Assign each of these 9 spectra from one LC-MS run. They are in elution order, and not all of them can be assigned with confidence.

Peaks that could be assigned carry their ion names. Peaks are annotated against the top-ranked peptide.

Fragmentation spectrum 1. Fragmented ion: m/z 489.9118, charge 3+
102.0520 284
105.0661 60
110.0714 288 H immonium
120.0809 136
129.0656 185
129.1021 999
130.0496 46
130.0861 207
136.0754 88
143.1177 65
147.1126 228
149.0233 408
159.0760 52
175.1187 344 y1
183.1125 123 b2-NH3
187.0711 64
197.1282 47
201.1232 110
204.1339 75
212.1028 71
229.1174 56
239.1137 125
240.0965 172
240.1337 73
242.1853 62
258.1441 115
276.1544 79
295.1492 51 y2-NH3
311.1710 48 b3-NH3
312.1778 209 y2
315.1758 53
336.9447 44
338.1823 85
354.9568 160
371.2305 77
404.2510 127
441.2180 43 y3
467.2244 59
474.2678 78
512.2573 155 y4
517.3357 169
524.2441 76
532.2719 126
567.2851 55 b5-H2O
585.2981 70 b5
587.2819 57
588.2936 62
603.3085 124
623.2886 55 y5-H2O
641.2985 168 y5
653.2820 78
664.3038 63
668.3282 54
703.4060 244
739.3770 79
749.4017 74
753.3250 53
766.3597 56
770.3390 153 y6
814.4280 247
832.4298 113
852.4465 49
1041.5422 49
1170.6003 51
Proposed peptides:
#1 KAQQQ(deam)IEEAEHR: 0.40
#2 KAQQ(deam)QIEEAEHR: 0.40
#3 KAQ(deam)QQIEEAEHR: 0.15

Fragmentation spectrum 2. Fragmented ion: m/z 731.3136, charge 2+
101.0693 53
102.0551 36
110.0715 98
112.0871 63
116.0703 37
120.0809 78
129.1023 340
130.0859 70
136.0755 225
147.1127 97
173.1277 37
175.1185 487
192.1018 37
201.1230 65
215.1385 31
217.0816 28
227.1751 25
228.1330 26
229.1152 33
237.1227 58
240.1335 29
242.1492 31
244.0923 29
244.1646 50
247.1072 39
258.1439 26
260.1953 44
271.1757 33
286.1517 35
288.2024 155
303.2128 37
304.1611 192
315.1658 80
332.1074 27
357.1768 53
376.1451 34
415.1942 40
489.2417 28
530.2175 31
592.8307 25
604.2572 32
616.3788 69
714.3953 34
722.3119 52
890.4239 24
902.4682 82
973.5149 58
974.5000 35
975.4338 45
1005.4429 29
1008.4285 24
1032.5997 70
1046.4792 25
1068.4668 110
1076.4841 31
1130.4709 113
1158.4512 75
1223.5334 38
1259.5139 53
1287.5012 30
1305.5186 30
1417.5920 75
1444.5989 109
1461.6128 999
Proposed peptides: no reliable match

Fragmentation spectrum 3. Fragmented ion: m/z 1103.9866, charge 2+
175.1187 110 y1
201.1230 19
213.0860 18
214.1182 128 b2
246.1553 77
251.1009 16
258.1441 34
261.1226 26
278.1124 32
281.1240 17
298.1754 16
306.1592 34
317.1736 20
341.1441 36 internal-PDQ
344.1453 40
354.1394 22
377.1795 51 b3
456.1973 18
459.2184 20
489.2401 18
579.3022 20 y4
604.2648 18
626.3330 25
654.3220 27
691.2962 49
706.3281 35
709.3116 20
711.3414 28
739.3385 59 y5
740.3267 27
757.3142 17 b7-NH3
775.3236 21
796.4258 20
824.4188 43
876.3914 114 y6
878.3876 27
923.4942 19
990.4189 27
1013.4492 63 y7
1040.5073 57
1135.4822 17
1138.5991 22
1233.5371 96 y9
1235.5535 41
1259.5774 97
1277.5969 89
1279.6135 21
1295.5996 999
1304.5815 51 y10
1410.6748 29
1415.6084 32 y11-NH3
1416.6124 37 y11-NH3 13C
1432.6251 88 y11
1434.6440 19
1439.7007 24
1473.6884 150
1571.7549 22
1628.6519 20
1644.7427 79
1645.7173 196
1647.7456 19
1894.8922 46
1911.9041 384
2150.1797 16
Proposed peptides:
#1 VNYANPDQAGYHHC(cam)AFWR as its M+1 isotope: 0.65
#2 VNYAN(deam)PDQAGYHHC(cam)AFWR: 0.25
#3 VNYANPDQ(deam)AGYHHC(cam)AFWR: 0.05

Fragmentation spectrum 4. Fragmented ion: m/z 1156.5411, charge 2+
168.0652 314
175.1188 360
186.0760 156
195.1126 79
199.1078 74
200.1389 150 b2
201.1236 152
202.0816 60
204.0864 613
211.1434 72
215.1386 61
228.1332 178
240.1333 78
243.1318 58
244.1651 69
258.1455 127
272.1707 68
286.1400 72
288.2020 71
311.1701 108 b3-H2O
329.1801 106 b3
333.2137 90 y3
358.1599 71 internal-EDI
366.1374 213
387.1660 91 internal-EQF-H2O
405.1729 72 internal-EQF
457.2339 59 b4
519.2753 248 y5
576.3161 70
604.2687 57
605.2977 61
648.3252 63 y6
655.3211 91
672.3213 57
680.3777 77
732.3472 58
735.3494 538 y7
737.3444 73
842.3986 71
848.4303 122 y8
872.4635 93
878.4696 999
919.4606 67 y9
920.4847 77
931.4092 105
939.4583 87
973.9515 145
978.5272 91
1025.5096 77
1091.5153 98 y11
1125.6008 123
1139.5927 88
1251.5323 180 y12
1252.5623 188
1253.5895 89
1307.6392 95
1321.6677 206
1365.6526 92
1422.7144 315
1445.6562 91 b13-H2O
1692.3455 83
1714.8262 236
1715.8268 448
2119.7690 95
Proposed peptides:
#1 AKEQFVEDIC(cam)GDAISEGESVK as its M+1 isotope: 0.95
Chemical formula: C97H155N25O38S
Explained intensity: 23%

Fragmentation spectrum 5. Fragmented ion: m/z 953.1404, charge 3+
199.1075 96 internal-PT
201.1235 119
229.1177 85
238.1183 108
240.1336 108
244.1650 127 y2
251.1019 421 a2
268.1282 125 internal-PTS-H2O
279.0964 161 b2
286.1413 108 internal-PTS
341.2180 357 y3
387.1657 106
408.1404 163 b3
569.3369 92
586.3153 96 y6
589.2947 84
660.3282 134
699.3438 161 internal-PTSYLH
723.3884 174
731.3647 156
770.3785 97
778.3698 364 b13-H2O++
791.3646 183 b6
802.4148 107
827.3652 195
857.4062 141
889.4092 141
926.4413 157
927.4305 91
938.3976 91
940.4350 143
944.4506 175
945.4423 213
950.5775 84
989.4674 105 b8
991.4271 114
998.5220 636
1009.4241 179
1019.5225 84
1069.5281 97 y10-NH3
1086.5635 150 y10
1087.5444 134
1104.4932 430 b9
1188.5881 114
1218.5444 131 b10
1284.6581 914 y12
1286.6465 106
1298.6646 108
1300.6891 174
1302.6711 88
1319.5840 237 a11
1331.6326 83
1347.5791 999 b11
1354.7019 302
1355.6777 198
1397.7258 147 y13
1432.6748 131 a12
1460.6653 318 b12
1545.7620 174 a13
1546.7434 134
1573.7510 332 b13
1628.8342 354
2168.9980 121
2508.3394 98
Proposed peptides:
#1 DYEINRPTN(deam)NEILPTSYLHASSPPK: 0.95
Chemical formula: C126H193N33O43
Explained intensity: 53%

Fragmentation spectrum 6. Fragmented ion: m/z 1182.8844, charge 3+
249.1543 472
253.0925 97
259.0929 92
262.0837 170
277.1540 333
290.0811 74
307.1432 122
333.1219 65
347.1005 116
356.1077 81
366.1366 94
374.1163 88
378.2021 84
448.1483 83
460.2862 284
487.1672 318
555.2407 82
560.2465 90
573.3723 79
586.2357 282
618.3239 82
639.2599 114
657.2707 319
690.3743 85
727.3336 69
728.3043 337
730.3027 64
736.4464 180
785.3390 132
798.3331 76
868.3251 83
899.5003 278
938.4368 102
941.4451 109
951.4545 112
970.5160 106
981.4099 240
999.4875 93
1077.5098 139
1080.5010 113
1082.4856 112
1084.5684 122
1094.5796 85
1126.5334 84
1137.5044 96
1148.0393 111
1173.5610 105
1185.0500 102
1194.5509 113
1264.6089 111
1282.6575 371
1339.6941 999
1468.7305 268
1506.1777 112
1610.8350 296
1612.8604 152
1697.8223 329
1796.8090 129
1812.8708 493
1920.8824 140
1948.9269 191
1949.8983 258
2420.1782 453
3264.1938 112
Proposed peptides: unknown

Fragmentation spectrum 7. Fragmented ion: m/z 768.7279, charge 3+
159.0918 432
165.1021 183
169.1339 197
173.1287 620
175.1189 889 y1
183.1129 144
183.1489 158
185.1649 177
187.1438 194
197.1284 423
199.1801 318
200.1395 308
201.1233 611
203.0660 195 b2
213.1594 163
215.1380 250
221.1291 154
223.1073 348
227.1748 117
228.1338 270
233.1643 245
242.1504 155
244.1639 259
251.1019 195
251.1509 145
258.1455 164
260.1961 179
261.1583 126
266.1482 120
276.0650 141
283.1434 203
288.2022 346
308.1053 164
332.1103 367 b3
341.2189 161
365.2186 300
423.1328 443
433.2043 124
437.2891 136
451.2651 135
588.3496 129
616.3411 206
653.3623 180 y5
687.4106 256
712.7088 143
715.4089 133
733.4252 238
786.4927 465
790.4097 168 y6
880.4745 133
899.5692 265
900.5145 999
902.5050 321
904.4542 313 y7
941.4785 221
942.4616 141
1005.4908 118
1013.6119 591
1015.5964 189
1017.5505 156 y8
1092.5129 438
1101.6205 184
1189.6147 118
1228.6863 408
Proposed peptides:
#1 SDEVVKDSLAELLNHLYTTR as its M+1 isotope: 0.75
#2 something else: 0.25

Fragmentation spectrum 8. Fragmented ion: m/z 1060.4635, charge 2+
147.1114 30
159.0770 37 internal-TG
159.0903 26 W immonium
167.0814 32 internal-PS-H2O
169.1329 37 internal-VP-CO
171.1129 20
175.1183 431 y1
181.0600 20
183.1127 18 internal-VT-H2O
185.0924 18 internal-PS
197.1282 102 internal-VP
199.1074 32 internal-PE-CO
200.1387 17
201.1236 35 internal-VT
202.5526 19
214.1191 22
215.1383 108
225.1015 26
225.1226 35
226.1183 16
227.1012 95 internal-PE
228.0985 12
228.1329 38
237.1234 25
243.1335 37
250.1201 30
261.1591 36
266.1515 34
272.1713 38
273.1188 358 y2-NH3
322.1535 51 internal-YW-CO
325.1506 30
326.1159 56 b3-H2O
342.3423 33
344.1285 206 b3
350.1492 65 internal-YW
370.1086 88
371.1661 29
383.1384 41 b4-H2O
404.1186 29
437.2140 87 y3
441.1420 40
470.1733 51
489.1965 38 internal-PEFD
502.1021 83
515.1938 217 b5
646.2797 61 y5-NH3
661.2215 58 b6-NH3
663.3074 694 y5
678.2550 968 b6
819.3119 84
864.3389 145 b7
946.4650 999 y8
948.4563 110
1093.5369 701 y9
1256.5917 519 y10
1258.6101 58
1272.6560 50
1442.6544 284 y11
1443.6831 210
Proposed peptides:
#1 C(pyrocam)VTGNYWYFPSVPEFDR: 0.70
#2 something else: 0.30

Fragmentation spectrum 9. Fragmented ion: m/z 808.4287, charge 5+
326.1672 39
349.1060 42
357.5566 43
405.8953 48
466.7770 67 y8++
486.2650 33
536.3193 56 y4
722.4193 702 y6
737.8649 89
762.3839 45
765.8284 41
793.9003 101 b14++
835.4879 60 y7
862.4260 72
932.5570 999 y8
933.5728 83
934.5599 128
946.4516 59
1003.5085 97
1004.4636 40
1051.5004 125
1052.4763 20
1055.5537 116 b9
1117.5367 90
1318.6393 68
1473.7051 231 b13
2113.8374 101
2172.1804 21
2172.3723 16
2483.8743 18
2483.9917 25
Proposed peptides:
#1 TIFGEKHEITTTDLAATN(deam)GVAHIIEDTLIPLSVITFR: 0.55
#2 TIFGEKHEITTTDLAATNGVAHIIEDTLIPLSVITFR as its M+1 isotope: 0.05
#3 something else: 0.40

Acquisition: Sample origin: Schistosoma mansoni. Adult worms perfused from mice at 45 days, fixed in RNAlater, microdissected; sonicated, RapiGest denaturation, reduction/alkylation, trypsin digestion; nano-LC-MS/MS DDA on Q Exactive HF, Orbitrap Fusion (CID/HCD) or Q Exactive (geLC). Sample details: material: male posterior third (back end); time: adult, 45 days after mouse infection; sex: male. enzyme=trypsin.